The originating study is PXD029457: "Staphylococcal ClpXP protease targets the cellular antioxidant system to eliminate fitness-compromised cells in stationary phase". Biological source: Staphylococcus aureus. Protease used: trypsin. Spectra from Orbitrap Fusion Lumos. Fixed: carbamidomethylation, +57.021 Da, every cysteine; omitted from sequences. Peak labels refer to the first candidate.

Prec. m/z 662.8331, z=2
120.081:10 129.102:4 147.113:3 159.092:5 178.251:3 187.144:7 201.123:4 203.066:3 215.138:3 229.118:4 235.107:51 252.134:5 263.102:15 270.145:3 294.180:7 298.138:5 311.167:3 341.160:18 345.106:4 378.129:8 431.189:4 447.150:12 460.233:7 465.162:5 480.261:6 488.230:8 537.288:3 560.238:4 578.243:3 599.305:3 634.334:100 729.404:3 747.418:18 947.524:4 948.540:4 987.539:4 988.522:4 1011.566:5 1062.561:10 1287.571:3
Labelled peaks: 147.113 y1+ +K | 294.180 y2+ +F | 480.261 y3+ +W | 634.334 y5+ +PG | 747.418 y6+ +I | 1062.561 y9+ +DSL | 263.102 b2+ +DF | 378.129 b3+ +D | 465.162 b4+ +S | 578.243 b5+ +L | 129.102 y1-H2O+ | 447.150 b4-H2O+ | 560.238 b5-H2O+ | 235.107 a2+ | 201.123 int SL | 203.066 int DS | 341.160 int PGW | 488.230 int PGWF | 120.081 Imm-F | 159.092 Imm-W
Ranking:
1. DFDSLIPGWFK (confident, 99%)
Modifications: none
Calculated monoisotopic mass: 1323.6499 Da
Precursor error: +1.3 ppm
Backbone bonds with an ion: 8 of 10
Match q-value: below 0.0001
Order taken from the database: D1-F2, P7-G8